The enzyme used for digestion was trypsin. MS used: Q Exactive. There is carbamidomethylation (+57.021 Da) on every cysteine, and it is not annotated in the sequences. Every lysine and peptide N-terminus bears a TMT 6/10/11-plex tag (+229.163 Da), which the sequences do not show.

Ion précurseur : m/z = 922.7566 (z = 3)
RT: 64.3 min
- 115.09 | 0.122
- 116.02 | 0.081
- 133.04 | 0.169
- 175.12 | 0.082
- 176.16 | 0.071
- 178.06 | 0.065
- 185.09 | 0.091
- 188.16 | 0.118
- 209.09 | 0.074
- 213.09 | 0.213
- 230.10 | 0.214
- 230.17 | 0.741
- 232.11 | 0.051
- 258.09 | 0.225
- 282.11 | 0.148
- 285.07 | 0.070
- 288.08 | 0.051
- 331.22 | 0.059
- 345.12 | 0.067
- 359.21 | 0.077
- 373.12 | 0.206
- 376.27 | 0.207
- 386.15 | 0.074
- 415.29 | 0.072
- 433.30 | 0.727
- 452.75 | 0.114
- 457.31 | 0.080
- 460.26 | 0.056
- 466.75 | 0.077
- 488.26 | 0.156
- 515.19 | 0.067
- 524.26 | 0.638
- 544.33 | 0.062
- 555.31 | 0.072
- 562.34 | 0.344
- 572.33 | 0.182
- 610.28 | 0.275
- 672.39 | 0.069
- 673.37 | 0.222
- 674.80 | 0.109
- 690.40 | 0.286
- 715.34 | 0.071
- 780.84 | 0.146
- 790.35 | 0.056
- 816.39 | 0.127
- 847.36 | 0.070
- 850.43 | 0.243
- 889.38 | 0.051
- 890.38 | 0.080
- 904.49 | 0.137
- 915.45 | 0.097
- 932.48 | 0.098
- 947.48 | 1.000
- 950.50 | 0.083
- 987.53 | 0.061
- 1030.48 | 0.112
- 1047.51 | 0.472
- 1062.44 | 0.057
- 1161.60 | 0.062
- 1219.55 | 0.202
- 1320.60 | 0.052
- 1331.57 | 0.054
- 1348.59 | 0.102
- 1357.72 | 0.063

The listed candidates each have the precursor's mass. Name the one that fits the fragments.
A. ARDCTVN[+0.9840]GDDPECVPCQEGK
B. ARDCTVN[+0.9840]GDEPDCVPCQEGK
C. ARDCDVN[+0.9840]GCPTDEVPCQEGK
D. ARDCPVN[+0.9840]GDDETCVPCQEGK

B, that is, ARDCTVN[+0.9840]GDEPDCVPCQEGK.

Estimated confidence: near certain, 99%
Assignments: immonium C(cam) 133.04; internal-PD-28 185.09; internal-PD 213.09; internal-PC-28 230.10; cleaved tag 230.17; internal-PC 258.09; internal-N[+0.9840]GD 288.08; internal-PDC 373.12; y1 376.27; internal-PCQ 386.15; y2-18 415.29; y2 433.30; b2 457.31; b6(2+) 466.75; internal-PCQE 515.19; b7(2+) 524.26; y3-18 544.33; b3-17 555.31; y3 562.34; b3 572.33; b9(2+) 610.28; y4-18 672.39; y4-17 673.37; b10(2+) 674.80; y4 690.40; b4-17 715.34; b12(2+) 780.84; b5-17 816.39; y5 850.43; a6 904.49; b6-17 915.45; b6 932.48; y6 947.48; b7-17 1030.48; b7 1047.51; b9 1219.55; a10 1320.60; b10-17 1331.57; b10 1348.59